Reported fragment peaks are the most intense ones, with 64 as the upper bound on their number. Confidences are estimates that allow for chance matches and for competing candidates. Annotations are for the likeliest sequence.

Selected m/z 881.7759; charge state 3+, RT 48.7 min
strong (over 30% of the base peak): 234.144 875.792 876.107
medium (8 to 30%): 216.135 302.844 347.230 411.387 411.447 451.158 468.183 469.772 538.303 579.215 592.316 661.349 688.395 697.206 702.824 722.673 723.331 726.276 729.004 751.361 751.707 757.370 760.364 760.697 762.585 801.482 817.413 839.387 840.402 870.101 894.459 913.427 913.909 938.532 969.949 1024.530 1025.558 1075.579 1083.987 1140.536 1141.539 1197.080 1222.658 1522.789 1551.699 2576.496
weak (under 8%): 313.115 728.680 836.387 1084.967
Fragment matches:
216.135	y2-H2O
234.144	y2
313.115	b3-H2O
347.230	y3
451.158	b4-NH3
468.183	b4
469.772	y8++
538.303	y9++
579.215	b5-NH3
688.395	y6
702.824	b12-NH3++
726.276	b6-NH3
801.482	y7
817.413	y14-NH3++
876.107	p-NH3+++
894.459	y15++
913.427	b15-NH3++
938.532	y8
969.949	b16-NH3++
1024.530	y17++
1075.579	y9
1083.987	b18-NH3++
1140.536	b19-NH3++
1197.080	b20-NH3++
1222.658	y10
1522.789	y13
1551.699	b13-NH3
Interpretation: QSDHQFLHQSNVFHHINNILSK (secure)
PTMs: none | Elemental formula: C117H175N37O34 | Theoretical neutral mass: 2642.3102 Da | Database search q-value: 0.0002 | Organism: Mus musculus | Measured neutral mass: 2642.306 Da | Order taken from the database: Q1-H4, F6-L7, H8-Q9, S10-V12, N17-I19, S21-K22

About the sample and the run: Sampled organism(s): Mus musculus. Experimental condition: strain: NRAS-mutated mouse melanoma cells; material: cultured melanoma cells; medium: HAM F-12 with 10% fetal bovine serum; extract: anti-ARAF immunoprecipitation, on-bead tryptic digest. Cleavage enzyme: trypsin. Fragmentation by HCD; spectra measured on Q Exactive HF-X.